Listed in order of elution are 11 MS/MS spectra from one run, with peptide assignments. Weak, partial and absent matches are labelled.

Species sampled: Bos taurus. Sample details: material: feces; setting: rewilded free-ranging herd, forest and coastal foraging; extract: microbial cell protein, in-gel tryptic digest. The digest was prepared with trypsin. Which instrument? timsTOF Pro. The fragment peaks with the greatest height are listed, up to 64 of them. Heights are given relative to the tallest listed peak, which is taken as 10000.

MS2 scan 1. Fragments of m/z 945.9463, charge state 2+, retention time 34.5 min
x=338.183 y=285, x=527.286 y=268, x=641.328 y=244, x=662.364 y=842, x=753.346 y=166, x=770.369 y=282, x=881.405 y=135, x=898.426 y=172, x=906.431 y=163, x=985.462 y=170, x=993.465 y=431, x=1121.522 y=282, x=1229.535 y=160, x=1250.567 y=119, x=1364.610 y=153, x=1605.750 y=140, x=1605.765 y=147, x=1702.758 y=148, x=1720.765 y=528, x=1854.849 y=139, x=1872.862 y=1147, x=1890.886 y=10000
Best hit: unidentified

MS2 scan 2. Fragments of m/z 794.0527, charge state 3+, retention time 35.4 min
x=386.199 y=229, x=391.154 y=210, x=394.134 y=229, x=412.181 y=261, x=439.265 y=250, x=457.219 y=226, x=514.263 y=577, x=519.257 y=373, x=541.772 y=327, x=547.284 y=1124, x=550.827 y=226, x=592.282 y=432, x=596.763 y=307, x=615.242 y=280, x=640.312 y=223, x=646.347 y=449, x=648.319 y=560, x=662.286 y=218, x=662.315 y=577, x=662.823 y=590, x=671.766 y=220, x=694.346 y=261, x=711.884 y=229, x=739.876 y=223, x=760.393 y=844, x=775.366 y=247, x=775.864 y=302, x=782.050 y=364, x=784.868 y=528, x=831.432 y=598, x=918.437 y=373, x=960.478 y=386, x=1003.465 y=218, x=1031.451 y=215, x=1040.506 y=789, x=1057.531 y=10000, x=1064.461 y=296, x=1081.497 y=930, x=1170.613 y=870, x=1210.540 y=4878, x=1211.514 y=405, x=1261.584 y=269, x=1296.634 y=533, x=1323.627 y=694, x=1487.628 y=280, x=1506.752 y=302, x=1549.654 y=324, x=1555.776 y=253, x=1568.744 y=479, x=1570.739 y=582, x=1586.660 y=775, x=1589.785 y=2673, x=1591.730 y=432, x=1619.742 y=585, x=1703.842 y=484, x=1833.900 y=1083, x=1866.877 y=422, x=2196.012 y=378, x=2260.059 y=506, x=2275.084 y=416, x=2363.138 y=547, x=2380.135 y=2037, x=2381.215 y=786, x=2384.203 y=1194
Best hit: unknown

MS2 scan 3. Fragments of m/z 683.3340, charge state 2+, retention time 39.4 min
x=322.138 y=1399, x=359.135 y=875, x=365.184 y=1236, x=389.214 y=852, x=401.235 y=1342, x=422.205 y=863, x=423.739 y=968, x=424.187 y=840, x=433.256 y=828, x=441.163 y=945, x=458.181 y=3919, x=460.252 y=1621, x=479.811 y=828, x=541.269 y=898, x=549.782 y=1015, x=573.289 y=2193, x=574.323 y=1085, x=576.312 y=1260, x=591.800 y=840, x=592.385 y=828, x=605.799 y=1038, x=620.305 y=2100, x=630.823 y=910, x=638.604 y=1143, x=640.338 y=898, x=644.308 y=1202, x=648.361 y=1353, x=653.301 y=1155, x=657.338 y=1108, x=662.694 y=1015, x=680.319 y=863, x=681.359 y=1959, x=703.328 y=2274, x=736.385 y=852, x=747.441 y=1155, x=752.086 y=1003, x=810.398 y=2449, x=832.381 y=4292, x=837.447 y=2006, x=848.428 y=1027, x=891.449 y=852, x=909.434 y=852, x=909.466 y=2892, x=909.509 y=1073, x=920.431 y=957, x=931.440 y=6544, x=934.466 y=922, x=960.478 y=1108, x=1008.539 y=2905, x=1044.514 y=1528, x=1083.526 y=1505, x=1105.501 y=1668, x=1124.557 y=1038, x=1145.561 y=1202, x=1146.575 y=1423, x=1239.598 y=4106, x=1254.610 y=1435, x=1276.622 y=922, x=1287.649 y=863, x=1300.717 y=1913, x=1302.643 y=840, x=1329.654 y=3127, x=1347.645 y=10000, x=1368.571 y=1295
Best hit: GYTLVEYETYK, 85%; alternatively anything else, 15%
Assigned peaks: {"b3": 322.138, "y9²⁺": 573.289, "y5": 703.328, "y6": 832.381, "y7": 931.440, "y8": 1044.514, "y9": 1145.561}

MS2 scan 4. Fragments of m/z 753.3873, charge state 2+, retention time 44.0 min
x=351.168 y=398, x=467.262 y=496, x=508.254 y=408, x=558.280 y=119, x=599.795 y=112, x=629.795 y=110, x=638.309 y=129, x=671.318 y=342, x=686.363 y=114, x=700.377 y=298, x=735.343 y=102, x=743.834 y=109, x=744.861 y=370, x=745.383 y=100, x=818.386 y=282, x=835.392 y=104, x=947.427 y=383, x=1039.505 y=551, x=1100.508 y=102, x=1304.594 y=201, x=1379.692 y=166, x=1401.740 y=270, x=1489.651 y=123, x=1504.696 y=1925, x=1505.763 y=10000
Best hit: (-17.03)-QKVQPYLDEFQK, 30%; alternatively anything else, 70%
Assigned peaks: {"b4": 467.262, "b11-H2O²⁺": 671.318, "p-NH3²⁺": 744.861, "y8": 1039.505, "p": 1505.763}

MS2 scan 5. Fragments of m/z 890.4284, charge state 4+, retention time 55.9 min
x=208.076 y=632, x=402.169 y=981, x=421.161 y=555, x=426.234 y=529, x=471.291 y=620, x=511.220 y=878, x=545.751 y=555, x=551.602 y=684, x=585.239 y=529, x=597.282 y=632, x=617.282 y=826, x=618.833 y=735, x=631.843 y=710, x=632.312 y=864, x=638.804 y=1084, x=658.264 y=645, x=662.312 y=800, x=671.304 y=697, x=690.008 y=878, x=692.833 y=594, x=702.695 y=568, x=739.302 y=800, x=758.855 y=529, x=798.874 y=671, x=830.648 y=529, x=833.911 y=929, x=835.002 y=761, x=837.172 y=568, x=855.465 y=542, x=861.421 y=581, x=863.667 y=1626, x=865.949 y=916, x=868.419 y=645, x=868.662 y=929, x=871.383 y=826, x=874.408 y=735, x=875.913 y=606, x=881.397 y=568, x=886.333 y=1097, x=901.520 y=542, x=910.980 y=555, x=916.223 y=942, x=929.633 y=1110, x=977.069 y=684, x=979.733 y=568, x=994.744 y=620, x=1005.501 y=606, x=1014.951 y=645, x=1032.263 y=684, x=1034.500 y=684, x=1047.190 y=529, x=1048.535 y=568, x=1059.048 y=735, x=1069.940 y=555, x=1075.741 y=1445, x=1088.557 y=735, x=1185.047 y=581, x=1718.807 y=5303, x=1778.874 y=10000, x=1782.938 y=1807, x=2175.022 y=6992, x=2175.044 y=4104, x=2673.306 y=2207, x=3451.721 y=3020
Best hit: unidentified

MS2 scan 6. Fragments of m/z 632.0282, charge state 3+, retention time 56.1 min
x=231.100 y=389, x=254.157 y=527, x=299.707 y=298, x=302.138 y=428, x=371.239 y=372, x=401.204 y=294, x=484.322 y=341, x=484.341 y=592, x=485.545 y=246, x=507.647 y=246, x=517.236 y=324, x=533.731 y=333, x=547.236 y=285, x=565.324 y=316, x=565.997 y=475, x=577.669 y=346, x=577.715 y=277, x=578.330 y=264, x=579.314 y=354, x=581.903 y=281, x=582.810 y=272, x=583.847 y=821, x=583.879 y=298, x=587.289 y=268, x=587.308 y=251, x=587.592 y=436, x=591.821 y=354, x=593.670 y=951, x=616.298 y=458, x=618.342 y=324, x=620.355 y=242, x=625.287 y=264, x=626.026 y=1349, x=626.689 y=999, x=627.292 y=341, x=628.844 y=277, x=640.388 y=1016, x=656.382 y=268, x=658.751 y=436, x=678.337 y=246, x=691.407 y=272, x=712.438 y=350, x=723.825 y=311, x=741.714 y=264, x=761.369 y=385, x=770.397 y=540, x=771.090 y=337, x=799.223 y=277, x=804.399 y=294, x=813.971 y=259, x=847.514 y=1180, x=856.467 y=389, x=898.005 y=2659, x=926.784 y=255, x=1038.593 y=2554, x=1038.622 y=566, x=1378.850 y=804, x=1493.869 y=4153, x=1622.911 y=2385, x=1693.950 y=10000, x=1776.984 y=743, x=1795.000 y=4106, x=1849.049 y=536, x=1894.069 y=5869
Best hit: none found

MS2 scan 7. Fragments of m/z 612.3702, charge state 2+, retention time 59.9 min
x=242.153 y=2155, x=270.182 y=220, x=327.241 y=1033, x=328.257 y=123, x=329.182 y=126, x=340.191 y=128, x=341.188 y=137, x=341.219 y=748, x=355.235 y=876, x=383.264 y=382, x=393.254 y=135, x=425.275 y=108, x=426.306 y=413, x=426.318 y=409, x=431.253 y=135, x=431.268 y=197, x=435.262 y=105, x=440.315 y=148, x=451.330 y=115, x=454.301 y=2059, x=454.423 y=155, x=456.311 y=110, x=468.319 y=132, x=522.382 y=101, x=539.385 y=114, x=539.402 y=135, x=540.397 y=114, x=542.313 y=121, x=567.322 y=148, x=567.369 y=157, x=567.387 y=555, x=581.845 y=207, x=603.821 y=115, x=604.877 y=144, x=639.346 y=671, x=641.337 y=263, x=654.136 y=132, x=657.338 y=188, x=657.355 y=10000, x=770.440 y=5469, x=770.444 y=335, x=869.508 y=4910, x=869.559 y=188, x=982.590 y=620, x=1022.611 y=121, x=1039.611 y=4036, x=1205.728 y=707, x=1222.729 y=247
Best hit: none found

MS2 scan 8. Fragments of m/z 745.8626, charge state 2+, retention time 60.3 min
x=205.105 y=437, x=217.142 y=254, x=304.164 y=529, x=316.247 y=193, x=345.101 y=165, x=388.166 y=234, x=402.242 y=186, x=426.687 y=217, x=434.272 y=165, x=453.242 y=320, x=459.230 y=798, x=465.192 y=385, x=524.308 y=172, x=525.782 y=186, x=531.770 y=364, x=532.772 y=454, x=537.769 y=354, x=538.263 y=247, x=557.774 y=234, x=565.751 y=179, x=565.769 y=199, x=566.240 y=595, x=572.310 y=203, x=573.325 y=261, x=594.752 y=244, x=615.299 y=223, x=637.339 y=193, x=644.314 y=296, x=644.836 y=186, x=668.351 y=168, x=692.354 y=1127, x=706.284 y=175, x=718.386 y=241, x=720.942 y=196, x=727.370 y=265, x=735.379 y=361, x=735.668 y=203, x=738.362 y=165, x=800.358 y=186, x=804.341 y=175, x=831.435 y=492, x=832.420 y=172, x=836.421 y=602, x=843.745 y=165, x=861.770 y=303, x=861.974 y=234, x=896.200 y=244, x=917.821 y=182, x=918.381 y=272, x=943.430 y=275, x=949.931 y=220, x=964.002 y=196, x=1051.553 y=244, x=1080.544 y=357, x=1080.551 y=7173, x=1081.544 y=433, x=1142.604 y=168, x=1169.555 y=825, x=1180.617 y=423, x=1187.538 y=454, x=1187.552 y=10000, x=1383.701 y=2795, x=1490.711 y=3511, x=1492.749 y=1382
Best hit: none found

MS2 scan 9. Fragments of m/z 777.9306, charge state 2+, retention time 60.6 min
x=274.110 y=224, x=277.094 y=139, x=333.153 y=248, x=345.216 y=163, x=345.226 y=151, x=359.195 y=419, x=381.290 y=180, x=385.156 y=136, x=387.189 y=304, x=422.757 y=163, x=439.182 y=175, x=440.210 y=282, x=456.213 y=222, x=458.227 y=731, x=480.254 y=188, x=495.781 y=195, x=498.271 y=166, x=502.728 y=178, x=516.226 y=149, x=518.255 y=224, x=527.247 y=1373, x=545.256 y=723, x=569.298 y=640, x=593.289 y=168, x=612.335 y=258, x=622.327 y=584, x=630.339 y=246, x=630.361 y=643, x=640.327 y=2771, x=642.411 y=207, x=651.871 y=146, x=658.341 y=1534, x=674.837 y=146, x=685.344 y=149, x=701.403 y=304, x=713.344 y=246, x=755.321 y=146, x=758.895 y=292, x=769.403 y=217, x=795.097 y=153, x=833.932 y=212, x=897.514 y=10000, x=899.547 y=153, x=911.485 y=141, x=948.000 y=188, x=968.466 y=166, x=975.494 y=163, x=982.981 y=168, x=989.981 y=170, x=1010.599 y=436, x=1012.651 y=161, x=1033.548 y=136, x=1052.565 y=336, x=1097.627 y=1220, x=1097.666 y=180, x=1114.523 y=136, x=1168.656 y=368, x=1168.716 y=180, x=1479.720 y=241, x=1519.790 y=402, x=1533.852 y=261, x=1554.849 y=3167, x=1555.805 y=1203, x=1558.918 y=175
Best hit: no peptide assigned

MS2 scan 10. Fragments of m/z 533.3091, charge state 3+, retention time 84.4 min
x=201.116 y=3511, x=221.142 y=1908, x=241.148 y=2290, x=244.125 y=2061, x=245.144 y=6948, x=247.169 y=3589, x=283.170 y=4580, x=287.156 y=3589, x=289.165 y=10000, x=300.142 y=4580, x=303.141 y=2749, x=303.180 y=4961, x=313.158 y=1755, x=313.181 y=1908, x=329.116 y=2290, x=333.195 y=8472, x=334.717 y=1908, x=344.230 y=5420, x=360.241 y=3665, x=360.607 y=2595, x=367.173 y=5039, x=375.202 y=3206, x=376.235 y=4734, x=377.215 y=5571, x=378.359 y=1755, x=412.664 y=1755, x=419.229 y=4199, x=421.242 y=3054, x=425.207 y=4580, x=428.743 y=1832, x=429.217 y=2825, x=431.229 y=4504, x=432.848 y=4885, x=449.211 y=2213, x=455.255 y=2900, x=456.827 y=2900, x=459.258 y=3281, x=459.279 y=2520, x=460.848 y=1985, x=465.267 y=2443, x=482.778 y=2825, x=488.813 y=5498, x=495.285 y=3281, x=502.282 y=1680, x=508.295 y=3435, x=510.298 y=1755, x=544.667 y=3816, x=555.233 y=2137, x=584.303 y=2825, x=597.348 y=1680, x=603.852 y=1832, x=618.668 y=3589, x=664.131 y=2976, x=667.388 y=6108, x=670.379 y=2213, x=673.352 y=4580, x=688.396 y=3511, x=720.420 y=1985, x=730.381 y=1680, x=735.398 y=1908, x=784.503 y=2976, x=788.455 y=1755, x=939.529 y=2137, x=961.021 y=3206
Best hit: no reliable match

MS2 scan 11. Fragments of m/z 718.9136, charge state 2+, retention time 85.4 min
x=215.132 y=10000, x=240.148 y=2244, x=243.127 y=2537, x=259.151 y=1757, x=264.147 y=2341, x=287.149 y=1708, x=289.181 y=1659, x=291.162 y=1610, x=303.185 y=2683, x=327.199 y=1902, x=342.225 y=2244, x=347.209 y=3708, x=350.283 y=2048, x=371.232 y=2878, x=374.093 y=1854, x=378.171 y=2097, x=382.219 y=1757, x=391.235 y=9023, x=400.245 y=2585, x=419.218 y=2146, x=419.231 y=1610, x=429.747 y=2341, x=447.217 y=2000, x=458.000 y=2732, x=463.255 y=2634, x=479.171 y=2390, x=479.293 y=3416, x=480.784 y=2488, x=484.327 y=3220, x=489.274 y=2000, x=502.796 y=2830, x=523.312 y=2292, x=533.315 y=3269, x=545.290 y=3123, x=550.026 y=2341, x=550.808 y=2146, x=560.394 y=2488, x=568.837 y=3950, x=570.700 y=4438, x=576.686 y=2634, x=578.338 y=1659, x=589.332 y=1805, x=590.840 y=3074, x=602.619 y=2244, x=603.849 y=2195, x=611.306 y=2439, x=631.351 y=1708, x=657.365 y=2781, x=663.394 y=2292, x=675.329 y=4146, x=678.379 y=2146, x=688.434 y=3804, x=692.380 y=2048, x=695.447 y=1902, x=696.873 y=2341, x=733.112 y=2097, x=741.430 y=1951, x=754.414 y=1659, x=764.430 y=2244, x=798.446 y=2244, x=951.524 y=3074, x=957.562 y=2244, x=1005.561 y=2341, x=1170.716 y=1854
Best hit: not identified